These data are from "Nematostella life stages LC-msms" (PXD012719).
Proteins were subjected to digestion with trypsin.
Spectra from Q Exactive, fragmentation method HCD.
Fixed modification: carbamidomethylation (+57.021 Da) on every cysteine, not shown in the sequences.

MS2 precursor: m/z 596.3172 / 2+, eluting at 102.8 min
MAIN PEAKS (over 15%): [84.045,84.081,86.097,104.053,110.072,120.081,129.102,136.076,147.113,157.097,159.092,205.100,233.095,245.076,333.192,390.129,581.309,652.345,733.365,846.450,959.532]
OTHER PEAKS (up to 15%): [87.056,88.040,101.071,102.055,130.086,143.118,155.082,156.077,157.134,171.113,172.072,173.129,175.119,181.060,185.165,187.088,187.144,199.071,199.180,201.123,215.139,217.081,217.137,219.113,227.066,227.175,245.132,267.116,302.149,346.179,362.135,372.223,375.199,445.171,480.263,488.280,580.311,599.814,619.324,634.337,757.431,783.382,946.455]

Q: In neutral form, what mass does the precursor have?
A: It is 1190.620 Da, since (m/z − 1.00728) × 2 gives that value.

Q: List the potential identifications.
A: TMLLNMLAER (almost certain, 99%)

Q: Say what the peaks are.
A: 84.045 is imm. E-H2O; 86.097 is imm. L/I; 87.056 is imm. N; 102.055 is imm. E; 104.053 is imm. M; 175.119 is y1; 205.100 is a2; 233.095 is b2; 346.179 is b3; 375.199 is y3; 488.280 is y4; 619.324 is y5; 733.365 is y6; 846.450 is y7; 959.532 is y8

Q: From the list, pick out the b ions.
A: b2 and b3.